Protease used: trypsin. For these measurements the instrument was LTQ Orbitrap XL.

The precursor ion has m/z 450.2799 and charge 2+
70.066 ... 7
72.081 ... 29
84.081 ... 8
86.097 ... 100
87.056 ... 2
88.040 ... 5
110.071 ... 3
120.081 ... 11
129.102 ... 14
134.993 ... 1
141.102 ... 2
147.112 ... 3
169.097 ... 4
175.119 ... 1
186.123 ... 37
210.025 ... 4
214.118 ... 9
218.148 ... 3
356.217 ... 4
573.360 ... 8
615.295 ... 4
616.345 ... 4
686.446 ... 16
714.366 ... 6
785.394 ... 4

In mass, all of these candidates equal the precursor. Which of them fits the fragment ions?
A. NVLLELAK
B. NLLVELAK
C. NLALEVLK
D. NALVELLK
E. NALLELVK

A; NVLLELAK.

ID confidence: 95%
Identified fragments:
* 86.097 = immonium L/I
* 186.123 = a2
* 72.081 = immonium V
* 686.446 = y6
* 129.102 = y1-H2O
* 214.118 = b2
* 573.360 = y5
* 84.081 = immonium K-NH3
* 356.217 = internal LLE
* 147.112 = y1
* 218.148 = y2
* 87.056 = a1